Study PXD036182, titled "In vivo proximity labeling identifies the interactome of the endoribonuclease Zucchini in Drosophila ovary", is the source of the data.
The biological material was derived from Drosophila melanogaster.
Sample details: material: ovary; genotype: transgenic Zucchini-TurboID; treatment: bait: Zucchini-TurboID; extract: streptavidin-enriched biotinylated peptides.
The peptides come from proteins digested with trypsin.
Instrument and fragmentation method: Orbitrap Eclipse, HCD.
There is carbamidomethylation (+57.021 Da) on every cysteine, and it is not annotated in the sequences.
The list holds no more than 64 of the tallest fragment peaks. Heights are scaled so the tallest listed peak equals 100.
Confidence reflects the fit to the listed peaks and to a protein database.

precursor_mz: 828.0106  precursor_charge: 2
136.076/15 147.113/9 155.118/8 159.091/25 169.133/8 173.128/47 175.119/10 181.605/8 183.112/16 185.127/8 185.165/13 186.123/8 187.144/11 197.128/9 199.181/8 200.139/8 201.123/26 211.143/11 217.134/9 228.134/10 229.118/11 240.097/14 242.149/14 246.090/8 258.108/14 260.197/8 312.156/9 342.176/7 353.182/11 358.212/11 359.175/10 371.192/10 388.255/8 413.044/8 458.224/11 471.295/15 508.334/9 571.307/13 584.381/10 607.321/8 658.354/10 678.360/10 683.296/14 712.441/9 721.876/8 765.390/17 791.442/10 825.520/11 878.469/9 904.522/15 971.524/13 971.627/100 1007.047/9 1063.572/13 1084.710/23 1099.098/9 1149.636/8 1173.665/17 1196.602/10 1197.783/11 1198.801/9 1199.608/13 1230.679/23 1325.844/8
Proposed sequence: TVEQLLPLFLIQLK
Confidence: 99%
Mods: none; Elemental formula: C80H135N17O20; Intensity explained: 40%; Backbone bonds with an ion: 8 of 13; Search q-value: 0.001; Species: Drosophila melanogaster; Measured neutral mass: 1654.007 Da; Cleavage: one end was not made by the enzyme
Peak labels:
136.076/15(?) 147.113/9(y1) 155.118/8(?) 159.091/25(?) 169.133/8(?) 173.128/47(a2) 175.119/10(?) 181.605/8(?) 183.112/16(b2-H2O) 185.127/8(?) 185.165/13(?) 186.123/8(?) 187.144/11(?) 197.128/9(?) 199.181/8(?) 200.139/8(?) 201.123/26(b2) 211.143/11(?) 217.134/9(?) 228.134/10(?) 229.118/11(?) 240.097/14(?) 242.149/14(?) 246.090/8(?) 258.108/14(?) 260.197/8(y2) 312.156/9(b3-H2O) 342.176/7(?) 353.182/11(internal-EQL-H2O) 358.212/11(internal-PLF) 359.175/10(?) 371.192/10(internal-EQL) 388.255/8(y3) 413.044/8(?) 458.224/11(b4) 471.295/15(internal-LPLF) 508.334/9(?) 571.307/13(b5) 584.381/10(internal-PLFLI) 607.321/8(?) 658.354/10(?) 678.360/10(?) 683.296/14(?) 712.441/9(internal-PLFLIQ) 721.876/8(?) 765.390/17(?) 791.442/10(?) 825.520/11(?) 878.469/9(?) 904.522/15(?) 971.524/13(?) 971.627/100(y8) 1007.047/9(?) 1063.572/13(?) 1084.710/23(y9) 1099.098/9(?) 1149.636/8(?) 1173.665/17(?) 1196.602/10(?) 1197.783/11(?) 1198.801/9(?) 1199.608/13(?) 1230.679/23(?) 1325.844/8(y11)